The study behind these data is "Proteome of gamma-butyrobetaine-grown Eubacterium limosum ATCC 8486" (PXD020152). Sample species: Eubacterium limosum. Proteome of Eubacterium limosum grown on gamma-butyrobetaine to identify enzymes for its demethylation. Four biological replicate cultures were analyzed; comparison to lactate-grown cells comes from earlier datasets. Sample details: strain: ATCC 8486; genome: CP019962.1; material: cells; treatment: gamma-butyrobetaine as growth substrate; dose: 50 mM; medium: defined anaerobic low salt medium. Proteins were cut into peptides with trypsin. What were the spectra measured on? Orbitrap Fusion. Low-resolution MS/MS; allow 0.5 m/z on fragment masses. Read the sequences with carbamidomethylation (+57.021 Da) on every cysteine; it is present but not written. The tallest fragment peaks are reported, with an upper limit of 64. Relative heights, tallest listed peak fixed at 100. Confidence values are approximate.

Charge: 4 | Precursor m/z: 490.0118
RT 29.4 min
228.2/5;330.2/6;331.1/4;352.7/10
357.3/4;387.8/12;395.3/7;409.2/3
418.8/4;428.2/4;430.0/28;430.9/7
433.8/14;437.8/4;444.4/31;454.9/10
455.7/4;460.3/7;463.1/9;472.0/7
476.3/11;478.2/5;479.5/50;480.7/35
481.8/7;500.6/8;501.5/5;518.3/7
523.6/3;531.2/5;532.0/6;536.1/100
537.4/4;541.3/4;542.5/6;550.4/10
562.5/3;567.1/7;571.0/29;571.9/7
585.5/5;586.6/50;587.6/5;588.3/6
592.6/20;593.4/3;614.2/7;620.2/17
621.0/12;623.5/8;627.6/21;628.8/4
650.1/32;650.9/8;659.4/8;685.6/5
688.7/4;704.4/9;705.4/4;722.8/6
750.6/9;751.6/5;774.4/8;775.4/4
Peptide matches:
1) KMAEAGADILVAHMGLTTK [99%]
Molecular formula: C84H145N23O26S2
Calculated monoisotopic mass: 1956.0173 Da
Precursor error: +0.4 ppm
Intensity explained: 45%
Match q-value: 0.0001
Source protein: Phosphoenolpyruvate hydrolase family protein (B2M23_05605, A0AAC9QSX3)
Protein positions: 171-189
Species: Eubacterium limosum
What each peak is: 536.1 y10++, 479.5 y9++, 650.1 y12++ or y6+, 444.4 b9++, 430.0 y8++, 592.6 y11++, 433.8 y12+++, 387.8 b8++, 476.3 y14+++, 550.4 b11++, 659.4 b7+, 774.4 b8+, 460.3 b4+, 588.3 b6+, 775.4 b8+ isotope